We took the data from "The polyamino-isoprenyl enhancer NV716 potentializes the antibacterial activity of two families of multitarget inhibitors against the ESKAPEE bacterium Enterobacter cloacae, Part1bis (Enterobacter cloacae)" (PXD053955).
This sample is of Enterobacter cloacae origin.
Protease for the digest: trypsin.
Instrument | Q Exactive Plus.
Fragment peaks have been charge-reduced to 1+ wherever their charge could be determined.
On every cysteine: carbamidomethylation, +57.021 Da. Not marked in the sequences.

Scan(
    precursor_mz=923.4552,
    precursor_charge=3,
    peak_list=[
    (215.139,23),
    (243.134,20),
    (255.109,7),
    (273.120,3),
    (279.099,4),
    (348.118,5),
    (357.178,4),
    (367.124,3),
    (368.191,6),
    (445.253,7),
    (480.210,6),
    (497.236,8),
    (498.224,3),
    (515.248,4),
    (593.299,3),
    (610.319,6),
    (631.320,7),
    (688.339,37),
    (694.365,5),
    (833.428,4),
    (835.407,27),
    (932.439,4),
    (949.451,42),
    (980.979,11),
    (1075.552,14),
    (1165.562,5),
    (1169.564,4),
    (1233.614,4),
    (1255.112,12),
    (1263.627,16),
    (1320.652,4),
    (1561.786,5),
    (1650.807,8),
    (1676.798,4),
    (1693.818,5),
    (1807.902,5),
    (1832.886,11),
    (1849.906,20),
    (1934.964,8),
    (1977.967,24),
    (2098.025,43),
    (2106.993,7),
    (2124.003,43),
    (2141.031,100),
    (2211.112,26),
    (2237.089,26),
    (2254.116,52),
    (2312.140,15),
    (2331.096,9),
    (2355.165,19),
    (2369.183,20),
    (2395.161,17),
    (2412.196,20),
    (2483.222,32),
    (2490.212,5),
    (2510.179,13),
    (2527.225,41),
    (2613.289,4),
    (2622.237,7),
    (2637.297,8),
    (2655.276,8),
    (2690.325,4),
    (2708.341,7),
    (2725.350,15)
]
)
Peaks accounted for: 445.253 y4, 631.320 y6, 688.339 y7, 835.407 y8, 949.451 y9, 1693.818 y16, 1849.906 y17, 1977.967 y18, 2141.031 y19, 2254.116 y20, 2355.165 y21, 2412.196 y22, 1263.627 y23^2, 2655.276 y24, 243.134 b2, 357.178 b3, 515.248 b5, 1075.552 b9, 1561.786 b14, 1832.886 y17-17, 980.979 y18-17^2, 2124.003 y19-17, 2237.089 y20-17, 1169.564 y21-17^2, 2395.161 y22-17, 1255.112 y23-17^2, 497.236 b5-18, 498.224 b5-17, 610.319 b6-18, 215.139 a2, 255.109 int(NGT-18), 273.120 int(NGT)
Candidate: LENGTIYQRPFGGQSK[Carbamyl]NFGGEQAAR 85% / none of these 15%
Calculated monoisotopic mass: 2767.3426 Da
Share of listed intensity explained: 64%
Backbone bonds with an ion: 15 of 24
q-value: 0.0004
Observed mass: 2767.344 Da